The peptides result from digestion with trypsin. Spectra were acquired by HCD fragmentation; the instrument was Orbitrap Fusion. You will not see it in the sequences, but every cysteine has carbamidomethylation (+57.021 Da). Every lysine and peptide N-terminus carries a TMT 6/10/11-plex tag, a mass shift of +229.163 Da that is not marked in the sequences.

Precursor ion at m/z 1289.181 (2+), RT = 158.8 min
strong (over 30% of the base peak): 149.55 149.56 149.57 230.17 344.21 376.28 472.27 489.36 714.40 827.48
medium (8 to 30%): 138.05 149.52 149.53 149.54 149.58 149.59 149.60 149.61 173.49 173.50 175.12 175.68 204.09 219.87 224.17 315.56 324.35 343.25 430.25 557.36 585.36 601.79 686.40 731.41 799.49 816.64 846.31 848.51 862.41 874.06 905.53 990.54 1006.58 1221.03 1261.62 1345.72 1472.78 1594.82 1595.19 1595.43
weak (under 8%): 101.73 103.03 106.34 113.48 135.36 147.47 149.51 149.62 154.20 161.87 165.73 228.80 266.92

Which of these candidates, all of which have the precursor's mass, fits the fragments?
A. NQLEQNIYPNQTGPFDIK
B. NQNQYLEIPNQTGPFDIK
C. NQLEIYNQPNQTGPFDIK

Final answer: C, NQLEIYNQPNQTGPFDIK. Matched b and y ions by option: 10 for A, 8 for B and 12 for C.

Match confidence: fairly high
Assignments: y1 = 376.28, y2 = 489.36, y5 = 848.51, y6 = 905.53, y7 = 1006.58, y10 = 1345.72, b1 = 344.21, b2 = 472.27, b3 = 585.36, b4 = 714.40, b5 = 827.48, b6 = 990.54, a3 = 557.36, a4 = 686.40, a5 = 799.49, tag ion = 230.17